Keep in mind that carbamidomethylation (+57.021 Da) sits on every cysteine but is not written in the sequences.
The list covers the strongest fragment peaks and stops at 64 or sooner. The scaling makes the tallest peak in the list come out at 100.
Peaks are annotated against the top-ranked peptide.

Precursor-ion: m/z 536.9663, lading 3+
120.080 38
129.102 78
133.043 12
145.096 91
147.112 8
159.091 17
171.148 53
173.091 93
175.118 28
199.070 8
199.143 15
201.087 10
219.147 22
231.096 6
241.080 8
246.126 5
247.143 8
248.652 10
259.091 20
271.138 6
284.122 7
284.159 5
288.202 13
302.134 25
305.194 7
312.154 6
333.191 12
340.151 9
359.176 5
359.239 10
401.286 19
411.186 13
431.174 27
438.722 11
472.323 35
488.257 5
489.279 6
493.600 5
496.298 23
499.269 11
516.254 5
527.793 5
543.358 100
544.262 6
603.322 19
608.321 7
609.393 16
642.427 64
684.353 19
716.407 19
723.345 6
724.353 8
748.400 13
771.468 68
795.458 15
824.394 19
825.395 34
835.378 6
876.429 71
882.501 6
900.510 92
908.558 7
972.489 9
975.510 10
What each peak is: y1 (175.118) | y2 (288.202) | y3 (359.239) | y4 (496.298) | y4++ (248.652) | y5++ (305.194) | y6 (795.458) | y11++ (684.353) | y12++ (748.400) | y12+++ (499.269) | imm W (159.091)
Rank 1: IKNSEELWLHAIR
Assignment confidence: probable
Other possibilities: none
Mods: none | Molecular formula: C73H117N21O20 | Theoretical neutral mass: 1607.8784 Da | Precursor mass error: -0.8 ppm | Explained intensity: 12% | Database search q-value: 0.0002 | Precursor neutral mass: 1607.877 Da | Order not fixed by the main ion series: N3-L7

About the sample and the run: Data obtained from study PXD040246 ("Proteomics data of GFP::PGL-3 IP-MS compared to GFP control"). The origin of the sample is Caenorhabditis elegans. Sample conditions: material: embryos; treatment: heat stress (26 °C); extract: GFP-Trap immunoprecipitation. Proteolytic enzyme: trypsin. The mass spectrometer used was Orbitrap Exploris 480, with HCD as the fragmentation method.